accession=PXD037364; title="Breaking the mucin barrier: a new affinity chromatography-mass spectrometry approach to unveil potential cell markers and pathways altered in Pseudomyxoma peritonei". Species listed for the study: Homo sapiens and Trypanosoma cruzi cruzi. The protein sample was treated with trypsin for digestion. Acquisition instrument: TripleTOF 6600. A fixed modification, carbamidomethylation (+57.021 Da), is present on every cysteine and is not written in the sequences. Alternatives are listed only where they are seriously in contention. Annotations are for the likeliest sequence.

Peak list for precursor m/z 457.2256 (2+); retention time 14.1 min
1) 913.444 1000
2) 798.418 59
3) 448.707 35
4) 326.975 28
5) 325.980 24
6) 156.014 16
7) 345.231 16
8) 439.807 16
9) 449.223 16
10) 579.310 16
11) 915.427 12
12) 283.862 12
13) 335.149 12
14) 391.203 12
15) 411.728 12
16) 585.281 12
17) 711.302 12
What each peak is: y2 335.149, y4 585.281, y6 798.418, b5 579.310, y6-NH3²⁺ 391.203, parent-NH3²⁺ 448.707, parent 913.444
Match: DGRLHCR
Certainty: probable, 90%
Chemical formula: C35H60N16O11S
Error: +2.0 ppm
Matched intensity: 88%
Bonds covered: 3 of 6
Order taken from the database: G2-R3, L4-H5, C6-R7